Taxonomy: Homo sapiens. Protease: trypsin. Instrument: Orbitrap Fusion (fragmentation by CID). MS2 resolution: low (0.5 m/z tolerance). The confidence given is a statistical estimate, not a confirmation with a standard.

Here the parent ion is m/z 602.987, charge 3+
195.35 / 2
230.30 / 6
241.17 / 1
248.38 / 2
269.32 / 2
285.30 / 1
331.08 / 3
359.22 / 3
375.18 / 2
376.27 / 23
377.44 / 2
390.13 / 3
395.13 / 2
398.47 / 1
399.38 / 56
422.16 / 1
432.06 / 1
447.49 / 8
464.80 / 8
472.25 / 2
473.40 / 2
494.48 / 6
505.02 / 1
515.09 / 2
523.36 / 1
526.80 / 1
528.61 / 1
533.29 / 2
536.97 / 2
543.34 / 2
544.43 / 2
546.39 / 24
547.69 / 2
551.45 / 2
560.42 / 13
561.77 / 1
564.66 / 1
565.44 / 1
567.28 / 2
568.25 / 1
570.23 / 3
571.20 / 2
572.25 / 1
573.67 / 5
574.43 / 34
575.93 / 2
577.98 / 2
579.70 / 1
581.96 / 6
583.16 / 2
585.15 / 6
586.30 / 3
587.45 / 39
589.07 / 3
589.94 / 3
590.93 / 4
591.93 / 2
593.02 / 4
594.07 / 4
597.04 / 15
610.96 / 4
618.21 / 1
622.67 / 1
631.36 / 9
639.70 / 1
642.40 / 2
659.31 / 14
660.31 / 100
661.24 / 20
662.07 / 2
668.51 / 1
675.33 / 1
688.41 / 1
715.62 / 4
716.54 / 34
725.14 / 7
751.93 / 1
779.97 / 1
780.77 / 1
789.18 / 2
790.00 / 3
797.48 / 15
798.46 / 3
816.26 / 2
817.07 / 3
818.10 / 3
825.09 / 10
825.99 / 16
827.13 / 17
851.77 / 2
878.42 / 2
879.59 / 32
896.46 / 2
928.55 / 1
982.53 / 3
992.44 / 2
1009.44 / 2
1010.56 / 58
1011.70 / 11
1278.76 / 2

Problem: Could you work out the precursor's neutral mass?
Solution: Taking the proton mass 1.00728 off the m/z and then multiplying by 3 gives 1805.939 Da.

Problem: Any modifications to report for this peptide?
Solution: Yes, as follows: a TMT 6/10/11-plex tag on the N-terminus, acetylation on K10 and a TMT 6/10/11-plex tag on K11.

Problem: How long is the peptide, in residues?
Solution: The peptide has 11 residues.

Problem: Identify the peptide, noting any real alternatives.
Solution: [TMT6plex]-ELDEYMHGGK[Acetyl]K[TMT6plex] [0.99]

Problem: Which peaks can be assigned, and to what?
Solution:
y_1 376.27
y_4 660.31
y_5 797.48
y_5++ 399.38
y_6++ 464.80
y_8++ 610.96
y_10++ 725.14
b_3 587.45
b_5 879.59
b_6 1010.56
b_7++ 574.43
b_9++ 631.36
y_9-H2O++ 659.31
y_2 or y_7++ 546.39
b_10++ or b_4 716.54
prec-H2O+++ 597.04
y_1 isotope 377.44
y_4 isotope 661.24
y_5 isotope 798.46
b_6 isotope 1011.70

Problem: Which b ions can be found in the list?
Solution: b3, b5, b6, b7 and b9.

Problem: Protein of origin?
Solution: Phosphorylated adapter RNA export protein (PHAX, Q9H814), residues 174 to 184.

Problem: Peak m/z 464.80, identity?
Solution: At m/z 464.80 the ion is y_6++, which denotes the last 6 residues (MHGGKK), charge 2+.